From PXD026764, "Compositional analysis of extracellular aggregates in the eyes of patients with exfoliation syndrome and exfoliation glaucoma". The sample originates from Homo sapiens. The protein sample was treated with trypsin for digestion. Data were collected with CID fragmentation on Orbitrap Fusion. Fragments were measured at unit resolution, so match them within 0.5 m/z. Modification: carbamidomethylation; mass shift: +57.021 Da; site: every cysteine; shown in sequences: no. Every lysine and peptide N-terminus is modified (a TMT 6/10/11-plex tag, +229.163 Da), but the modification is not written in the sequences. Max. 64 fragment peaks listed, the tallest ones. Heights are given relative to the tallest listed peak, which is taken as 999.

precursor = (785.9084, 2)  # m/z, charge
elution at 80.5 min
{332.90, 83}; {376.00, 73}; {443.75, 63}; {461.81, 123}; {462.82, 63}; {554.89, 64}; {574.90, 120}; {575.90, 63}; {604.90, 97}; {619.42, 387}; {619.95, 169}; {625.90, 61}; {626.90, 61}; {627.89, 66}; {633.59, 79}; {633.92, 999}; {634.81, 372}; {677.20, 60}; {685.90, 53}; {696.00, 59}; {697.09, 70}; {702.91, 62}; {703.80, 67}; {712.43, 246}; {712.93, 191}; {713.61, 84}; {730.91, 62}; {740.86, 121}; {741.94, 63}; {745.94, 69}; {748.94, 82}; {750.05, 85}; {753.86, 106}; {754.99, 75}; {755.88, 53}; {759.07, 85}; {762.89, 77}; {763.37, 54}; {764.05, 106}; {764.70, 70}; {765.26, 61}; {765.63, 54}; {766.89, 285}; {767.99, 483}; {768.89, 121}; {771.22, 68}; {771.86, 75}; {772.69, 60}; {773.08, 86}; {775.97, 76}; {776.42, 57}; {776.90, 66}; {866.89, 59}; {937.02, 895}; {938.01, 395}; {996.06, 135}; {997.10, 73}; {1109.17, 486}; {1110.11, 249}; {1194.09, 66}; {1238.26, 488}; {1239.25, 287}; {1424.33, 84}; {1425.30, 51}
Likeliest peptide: AEGFPPPAIEWQ
Est. probability: 98%
Calculated monoisotopic mass: 1569.8030 Da | Error: -0.5 ppm | Protein: Papilin (PAPLN, O95428) | Position in protein: 1067-1078 | Stretches of unproven order: A1-F4, P6-A8
Labelled peaks:
* 332.90 = y(2)+
* 443.75 = y(3)-H2O+
* 461.81 = y(3)+
* 574.90 = y(4)+
* 627.89 = y(5)-H2O+
* 633.92 = b(4)+
* 634.81 = b(4)+ iso1
* 702.91 = a(5)+
* 712.93 = b(5)-H2O+
* 730.91 = b(5)+
* 937.02 = y(8)+
* 938.01 = y(8)+ iso1
* 996.06 = b(8)+
* 997.10 = b(8)+ iso1
* 1109.17 = b(9)+
* 1110.11 = b(9)+ iso1
* 1238.26 = b(10)+
* 1239.25 = b(10)+ iso1
* 1424.33 = b(11)+
* 1425.30 = b(11)+ iso1